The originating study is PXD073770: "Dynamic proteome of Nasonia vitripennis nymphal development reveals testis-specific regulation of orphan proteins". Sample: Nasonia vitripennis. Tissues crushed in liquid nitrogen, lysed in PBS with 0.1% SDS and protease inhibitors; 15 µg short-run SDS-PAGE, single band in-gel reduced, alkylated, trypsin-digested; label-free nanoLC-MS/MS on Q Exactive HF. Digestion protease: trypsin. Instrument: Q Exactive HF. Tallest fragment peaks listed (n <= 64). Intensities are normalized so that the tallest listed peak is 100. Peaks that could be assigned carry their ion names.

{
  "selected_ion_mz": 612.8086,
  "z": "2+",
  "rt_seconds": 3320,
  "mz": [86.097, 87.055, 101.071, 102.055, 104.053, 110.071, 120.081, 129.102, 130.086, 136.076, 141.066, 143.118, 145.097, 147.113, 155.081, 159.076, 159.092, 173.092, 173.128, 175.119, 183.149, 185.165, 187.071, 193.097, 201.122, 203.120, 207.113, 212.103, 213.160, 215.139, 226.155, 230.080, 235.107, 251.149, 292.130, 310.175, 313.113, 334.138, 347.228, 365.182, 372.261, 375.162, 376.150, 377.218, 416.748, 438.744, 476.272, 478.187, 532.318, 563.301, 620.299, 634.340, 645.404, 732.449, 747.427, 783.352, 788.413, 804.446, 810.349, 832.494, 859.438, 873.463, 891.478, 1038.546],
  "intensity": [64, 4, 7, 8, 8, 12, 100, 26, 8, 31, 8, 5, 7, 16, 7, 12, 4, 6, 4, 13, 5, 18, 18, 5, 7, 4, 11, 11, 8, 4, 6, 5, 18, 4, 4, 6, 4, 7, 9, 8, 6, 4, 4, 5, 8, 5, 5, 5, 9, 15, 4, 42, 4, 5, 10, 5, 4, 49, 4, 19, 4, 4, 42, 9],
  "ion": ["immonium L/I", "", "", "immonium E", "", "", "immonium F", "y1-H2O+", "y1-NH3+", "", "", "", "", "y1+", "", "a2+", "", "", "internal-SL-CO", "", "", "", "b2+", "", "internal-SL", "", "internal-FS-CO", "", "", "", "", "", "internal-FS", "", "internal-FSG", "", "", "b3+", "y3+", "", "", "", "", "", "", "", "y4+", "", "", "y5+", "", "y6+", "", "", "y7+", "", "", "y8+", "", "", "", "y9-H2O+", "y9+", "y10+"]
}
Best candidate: ADFSGIASESLK
How sure: very strong, 99%
Modifications: none | Calculated mass: 1223.6034 Da | Mass error: -0.6 ppm | Intensity explained: 62% | Bond coverage: 9 of 11 | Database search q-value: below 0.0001 | Observed mass: 1223.603 Da | Residues the ladder does not order: A1-D2, S10-L11